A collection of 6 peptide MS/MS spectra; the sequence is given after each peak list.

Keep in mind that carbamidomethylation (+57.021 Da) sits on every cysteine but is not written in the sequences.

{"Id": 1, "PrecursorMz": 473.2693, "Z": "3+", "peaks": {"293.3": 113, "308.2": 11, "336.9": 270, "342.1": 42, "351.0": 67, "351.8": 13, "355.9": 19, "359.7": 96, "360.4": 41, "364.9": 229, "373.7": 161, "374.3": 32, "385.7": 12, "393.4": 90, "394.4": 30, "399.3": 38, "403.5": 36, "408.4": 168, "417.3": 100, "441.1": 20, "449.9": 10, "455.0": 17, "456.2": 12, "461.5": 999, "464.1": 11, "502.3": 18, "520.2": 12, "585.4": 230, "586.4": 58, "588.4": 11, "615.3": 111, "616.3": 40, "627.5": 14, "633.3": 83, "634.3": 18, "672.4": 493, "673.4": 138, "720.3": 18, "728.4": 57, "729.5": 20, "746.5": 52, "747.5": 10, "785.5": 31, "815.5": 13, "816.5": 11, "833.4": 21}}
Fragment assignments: y5 (585.4) | y5^2 (293.3) | y6 (672.4) | y6^2 (336.9) | y7 (785.5) | y7^2 (393.4) | b5 (633.3) | b6 (746.5) | b6^2 (373.7) | b7 (833.4) | b7^2 (417.3) | b5-H2O (615.3) | b6-H2O (728.4) | b6-H2O^2 (364.9) | b7-H2O^2 (408.4) | y5 M+1 (586.4) | b5 M+1 (634.3) | y6 M+1 (673.4) | b6-H2O M+1 (729.5) | b6 M+1 (747.5)
Candidates:
1) EKFDLLSPDILK | probable

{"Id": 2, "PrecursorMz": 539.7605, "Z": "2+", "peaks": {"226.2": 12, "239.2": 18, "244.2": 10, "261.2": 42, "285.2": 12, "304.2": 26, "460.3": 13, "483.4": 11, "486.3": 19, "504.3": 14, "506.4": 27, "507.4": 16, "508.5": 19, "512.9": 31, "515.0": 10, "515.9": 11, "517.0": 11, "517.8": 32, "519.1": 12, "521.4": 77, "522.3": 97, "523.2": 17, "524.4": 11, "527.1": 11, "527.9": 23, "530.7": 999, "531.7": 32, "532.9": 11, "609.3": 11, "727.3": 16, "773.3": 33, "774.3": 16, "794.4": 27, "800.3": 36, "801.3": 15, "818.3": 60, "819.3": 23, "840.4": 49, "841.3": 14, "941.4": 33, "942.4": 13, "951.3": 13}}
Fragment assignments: y2 (261.2) | y7 (840.4) | y8 (941.4) | b7 (818.3) | b7-H2O (800.3) | precursor-H2O^2 (530.7) | b7-H2O M+1 (801.3) | b7 M+1 (819.3) | y7 M+1 (841.3) | y8 M+1 (942.4)
Candidates:
1) HTLSYTDNK | secure

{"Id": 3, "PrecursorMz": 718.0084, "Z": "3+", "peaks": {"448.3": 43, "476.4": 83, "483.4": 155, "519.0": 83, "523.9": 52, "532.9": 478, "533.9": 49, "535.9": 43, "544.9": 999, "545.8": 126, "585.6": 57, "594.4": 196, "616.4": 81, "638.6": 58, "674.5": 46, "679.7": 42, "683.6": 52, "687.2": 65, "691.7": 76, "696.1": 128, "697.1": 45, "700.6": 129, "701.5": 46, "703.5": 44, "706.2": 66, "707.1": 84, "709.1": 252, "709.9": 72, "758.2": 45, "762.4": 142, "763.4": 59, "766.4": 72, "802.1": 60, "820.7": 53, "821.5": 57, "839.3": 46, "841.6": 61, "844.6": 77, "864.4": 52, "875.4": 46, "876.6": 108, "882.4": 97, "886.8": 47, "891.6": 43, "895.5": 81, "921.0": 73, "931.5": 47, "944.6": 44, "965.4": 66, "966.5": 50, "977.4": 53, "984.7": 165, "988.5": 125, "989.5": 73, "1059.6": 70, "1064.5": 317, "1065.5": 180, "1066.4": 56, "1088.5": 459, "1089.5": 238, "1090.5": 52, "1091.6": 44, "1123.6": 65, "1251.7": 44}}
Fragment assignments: y6 (762.4) | y7 (876.6) | y9 (1088.5) | y9^2 (544.9) | y10^2 (594.4) | b8 (965.4) | b8^2 (483.4) | b9 (1064.5) | b9^2 (532.9) | b12^2 (696.1) | y6 M+1 (763.4) | b8 M+1 (966.5) | b9 M+1 (1065.5) | y9 M+1 (1089.5)
Candidates:
1) TCHLPQLDVPDNPDDLFR | probable

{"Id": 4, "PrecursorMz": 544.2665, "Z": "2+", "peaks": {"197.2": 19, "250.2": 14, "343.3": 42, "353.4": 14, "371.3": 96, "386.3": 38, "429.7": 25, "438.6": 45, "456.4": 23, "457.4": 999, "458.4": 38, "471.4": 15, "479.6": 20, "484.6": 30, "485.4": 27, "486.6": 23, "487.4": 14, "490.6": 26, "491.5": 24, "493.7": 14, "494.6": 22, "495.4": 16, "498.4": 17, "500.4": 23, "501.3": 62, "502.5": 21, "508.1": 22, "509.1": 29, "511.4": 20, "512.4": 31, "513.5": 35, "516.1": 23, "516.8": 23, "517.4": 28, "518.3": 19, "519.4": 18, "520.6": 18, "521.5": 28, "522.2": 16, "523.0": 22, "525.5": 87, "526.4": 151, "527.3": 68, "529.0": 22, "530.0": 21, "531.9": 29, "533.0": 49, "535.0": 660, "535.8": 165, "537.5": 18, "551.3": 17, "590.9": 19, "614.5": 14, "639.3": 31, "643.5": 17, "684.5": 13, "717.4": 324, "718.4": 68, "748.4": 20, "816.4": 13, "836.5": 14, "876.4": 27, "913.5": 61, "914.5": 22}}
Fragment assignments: y7 (717.4) | y9^2 (457.4) | b4 (371.3) | a4 (343.3) | precursor-H2O^2 (535.0) | y7 M+1 (718.4)
Candidates:
1) SSPVPAESDAK | probable

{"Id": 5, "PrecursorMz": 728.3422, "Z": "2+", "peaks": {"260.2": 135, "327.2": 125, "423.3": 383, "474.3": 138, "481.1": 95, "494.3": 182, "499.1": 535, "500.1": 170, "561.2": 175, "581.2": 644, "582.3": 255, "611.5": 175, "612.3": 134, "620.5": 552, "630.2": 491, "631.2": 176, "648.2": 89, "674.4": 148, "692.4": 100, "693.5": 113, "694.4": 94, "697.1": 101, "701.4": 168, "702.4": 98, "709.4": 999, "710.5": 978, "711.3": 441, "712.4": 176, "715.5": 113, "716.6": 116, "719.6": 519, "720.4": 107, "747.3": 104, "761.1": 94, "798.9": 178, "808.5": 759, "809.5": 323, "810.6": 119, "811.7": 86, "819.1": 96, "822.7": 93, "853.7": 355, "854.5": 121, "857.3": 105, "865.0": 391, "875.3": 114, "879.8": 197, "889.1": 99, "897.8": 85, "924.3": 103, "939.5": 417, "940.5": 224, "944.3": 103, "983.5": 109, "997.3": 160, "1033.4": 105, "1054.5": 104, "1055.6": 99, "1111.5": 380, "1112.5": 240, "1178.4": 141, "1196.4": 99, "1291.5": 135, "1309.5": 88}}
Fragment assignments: y2 (260.2) | y3 (423.3) | y4 (494.3) | y5 (581.2) | y6 (709.4) | y7 (808.5) | y8 (939.5) | y9 (1054.5) | y10 (1111.5) | y11^2 (620.5) | b6 (648.2) | b7 (747.3) | b8 (875.3) | b10 (1033.4) | b11 (1196.4) | b12 (1309.5) | y6-NH3 (692.4) | b3-H2O (327.2) | b5-H2O (499.1) | b6-H2O (630.2) | b8-H2O (857.3) | b11-H2O (1178.4) | b12-H2O (1291.5) | precursor-H2O^2 (719.6) | y5 M+1 (582.3) | y7 M+1 (809.5) | y8 M+1 (940.5) | y10 M+1 (1112.5)
Candidates:
1) ESQGDMVQSAYIK | secure

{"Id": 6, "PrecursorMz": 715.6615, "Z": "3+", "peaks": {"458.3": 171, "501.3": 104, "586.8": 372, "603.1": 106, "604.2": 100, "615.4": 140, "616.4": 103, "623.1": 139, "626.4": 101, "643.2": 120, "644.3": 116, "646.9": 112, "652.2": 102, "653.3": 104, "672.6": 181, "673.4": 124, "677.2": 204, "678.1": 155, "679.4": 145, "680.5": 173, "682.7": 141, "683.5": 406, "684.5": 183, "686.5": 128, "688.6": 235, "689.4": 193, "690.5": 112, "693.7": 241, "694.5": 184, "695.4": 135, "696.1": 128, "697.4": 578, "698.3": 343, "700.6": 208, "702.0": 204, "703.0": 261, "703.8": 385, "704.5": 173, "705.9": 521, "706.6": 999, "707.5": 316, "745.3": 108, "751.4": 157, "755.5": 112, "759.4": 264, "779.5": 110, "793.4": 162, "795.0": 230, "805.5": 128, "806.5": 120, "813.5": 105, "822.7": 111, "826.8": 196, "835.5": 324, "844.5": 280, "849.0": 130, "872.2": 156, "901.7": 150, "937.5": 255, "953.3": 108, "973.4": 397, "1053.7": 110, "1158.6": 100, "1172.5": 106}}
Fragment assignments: y4 (458.3) | y7 (759.4) | y9 (973.4) | b5 (501.3) | b6 (615.4) | b11 (1172.5) | b11^2 (586.8) | b13^2 (693.7) | b14^2 (751.4) | b15^2 (795.0) | b16^2 (844.5) | b18^2 (937.5) | b16-H2O^2 (835.5)
Candidates:
1) AAQETNSENNIDVDSVDAPR | probable

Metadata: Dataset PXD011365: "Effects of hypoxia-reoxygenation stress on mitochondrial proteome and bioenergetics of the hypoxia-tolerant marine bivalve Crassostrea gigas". The sample under study is from Magallana gigas. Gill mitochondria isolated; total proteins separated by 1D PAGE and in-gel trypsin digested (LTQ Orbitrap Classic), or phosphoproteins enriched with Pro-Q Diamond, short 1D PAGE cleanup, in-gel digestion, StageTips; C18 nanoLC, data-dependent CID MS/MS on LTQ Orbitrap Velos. Protease used: trypsin. Fragment masses are of low resolution, good to about 0.5 m/z.